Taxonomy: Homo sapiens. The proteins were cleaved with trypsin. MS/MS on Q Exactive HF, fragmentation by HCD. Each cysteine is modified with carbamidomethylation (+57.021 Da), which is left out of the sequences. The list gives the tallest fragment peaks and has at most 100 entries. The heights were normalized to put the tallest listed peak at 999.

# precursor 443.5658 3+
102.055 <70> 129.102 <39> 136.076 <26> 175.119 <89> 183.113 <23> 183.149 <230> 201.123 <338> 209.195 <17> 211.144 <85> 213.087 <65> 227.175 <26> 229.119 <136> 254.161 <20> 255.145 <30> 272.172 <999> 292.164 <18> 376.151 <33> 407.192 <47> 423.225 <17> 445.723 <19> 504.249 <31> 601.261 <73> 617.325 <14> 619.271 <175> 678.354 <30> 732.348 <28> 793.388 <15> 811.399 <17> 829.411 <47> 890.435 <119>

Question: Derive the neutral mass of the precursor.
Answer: 1327.676 Da, from (m/z − 1.00728) × 3.

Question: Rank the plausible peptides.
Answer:
#1 VEPLPDYKDPR 0.99

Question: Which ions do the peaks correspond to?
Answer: y1 175.119, y2 272.172, y5 678.354, y6 793.388, y7 890.435, y7(2+) 445.723, b2 229.119, y2-H2O 254.161, y2-NH3 255.145, a2 201.123, PL-CO internal 183.149, PL internal 211.144, PD internal 213.087, YK internal 292.164, PDY internal 376.151, DYK internal 407.192, PLPD internal 423.225, PDYKD internal 619.271, immonium E 102.055, immonium Y 136.076

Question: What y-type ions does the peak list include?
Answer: y1, y2, y5, y6 and y7.

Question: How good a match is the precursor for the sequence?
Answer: Compared with the calculated m/z (443.5663), the error amounts to -1.2 ppm.

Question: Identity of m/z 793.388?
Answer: m/z 793.388, ion y6, the last 6 residues (DYKDPR), charge 1+.

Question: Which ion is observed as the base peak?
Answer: The ion y2 gives the peak at m/z 272.172; it corresponds to the last 2 residues (PR), charge 1+.